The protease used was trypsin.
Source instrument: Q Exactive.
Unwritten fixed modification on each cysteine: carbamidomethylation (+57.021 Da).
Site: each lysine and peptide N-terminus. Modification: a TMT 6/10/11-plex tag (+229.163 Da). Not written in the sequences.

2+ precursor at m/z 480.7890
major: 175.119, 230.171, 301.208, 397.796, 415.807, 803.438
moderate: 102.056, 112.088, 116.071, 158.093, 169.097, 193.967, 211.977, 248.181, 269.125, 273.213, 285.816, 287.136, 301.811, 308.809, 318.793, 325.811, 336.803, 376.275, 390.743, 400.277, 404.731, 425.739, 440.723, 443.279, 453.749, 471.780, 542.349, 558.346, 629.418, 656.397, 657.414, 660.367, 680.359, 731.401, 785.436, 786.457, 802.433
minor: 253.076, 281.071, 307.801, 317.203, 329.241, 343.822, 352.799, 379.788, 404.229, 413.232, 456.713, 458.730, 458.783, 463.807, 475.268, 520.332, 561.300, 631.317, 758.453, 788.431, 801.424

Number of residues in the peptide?
It has 7 residues.

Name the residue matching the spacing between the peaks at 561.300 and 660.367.
The difference is 99.067, which corresponds to valine (V), residue mass 99.068.

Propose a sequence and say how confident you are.
AVTGVER
Conf.: 98%
Runners-up: -

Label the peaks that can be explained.
y1 (175.119), cleaved tag (230.171), b1 (301.208), b4 (558.346), b5 (657.414), a1 (273.213), b6 (786.457), y1-NH3 (158.093), imm(E) (102.056), imm(R-NH3) (112.088), a5 (629.418), p-H2O^2 (471.780), y6 (660.367), y2-NH3 (287.136), b2 (400.277), y5 (561.300)

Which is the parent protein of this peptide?
Gamma-aminobutyric acid receptor subunit beta-3 (Gabrb3, P63080), residues 199 to 205.

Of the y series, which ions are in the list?
y1, y5 and y6.